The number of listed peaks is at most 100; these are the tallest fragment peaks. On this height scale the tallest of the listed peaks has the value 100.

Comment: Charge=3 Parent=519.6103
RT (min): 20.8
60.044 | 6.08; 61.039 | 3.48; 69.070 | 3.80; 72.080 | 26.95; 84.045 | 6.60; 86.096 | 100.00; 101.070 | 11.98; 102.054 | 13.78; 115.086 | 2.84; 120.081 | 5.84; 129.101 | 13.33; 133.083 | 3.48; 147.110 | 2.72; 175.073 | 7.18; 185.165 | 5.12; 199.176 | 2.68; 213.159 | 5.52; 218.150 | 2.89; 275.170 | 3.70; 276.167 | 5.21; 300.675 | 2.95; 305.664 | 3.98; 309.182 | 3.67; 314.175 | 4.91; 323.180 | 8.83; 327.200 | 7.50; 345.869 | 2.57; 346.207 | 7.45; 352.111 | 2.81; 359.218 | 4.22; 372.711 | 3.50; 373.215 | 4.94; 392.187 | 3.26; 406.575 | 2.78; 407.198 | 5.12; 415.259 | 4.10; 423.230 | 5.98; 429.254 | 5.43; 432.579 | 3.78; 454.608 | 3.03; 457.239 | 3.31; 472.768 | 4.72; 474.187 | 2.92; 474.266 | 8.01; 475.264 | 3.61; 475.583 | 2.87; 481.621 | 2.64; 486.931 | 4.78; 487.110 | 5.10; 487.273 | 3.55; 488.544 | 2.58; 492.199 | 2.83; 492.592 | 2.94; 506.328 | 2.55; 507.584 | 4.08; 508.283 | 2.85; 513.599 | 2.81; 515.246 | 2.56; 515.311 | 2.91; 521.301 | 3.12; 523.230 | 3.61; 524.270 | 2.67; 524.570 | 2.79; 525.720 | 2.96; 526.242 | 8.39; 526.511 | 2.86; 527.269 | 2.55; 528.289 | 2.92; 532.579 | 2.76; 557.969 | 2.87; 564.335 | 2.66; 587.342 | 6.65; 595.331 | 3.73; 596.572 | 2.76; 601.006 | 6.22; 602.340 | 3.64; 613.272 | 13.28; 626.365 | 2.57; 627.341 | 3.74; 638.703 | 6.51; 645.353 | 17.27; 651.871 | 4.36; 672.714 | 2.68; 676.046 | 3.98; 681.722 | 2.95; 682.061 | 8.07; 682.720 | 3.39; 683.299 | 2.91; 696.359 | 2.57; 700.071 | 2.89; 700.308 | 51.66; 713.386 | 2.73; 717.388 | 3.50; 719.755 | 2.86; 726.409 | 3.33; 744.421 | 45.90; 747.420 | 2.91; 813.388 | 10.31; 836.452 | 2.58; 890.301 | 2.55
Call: SSKITQVISSCFTR, probability 99%
Elemental formula: C66H113N19O22S; Mass error: +4.0 ppm; Share of listed intensity explained: 57%; Backbone bonds with an ion: 8 of 13; Measured neutral mass: 1555.809 Da
Labelled peaks: 60.04 -> a1, 72.08 -> imm V, 84.05 -> imm Q-NH3, 86.10 -> imm L/I, 101.07 -> imm Q, 120.08 -> imm F, 175.07 -> b2, 185.17 -> int. VI-CO, 213.16 -> int. VI, 275.17 -> a3, 276.17 -> y2, 314.18 -> b6-H2O++, 323.18 -> b6++, 372.71 -> b7++, 407.20 -> y7++, 423.23 -> y3, 429.25 -> b8++, 472.77 -> b9++, 513.60 -> precursor-H2O+++, 526.24 -> y4, 613.27 -> y5, 627.34 -> b6-H2O, 645.35 -> b6, 700.31 -> y6, 726.41 -> b7-H2O, 744.42 -> b7, 813.39 -> y7

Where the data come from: Enzyme: trypsin. Fragmentation method: CID.